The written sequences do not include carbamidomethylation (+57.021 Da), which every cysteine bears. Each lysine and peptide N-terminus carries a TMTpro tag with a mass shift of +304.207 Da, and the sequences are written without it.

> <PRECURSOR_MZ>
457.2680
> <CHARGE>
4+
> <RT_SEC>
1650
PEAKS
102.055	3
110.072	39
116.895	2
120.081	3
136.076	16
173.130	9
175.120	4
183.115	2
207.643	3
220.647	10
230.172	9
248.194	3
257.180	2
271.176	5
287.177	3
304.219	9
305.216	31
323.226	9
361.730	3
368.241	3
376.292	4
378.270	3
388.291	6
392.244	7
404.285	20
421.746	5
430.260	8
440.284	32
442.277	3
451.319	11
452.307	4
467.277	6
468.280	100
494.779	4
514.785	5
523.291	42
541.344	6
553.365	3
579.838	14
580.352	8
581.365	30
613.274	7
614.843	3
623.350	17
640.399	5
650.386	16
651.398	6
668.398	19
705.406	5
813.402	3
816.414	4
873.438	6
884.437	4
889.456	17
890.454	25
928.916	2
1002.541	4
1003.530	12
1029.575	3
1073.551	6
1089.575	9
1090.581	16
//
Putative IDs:
1) YLSLGEHDRK (0.99)
Theoretical neutral mass: 1825.0343 Da
Precursor error: +4.7 ppm
Matched intensity: 61%
From protein: MAP kinase-activating death domain protein (Madd, Q80U28)
Residues: 1348-1357
Species: Mus musculus
Order not fixed by the main ion series: none
Assignments: E immonium (102.055), H immonium (110.072), Y immonium (136.076), y4(3+) (287.177), y2(2+) (304.219), tag ion (305.216), y3(2+) (361.730), y4-NH3(2+) (421.746), y4(2+) (430.260), a1 (440.284), y1 (451.319), b1 (468.280), y5(2+) (494.779), y6(2+) (523.291), a2 (553.365), y7(2+) (579.838), b2 (581.365), y8-NH3(2+) (614.843), y8(2+) (623.350), a3 (640.399), b3-H2O (650.386), b3 (668.398)

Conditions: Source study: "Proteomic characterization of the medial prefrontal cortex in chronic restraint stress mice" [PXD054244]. organism=Mus musculus. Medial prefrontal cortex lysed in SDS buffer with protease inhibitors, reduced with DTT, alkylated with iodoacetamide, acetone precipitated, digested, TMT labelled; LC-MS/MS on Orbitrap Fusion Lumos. Recorded for this sample: material: medial prefrontal cortex. The proteins were cleaved with trypsin. The peptides were measured on Orbitrap Fusion Lumos.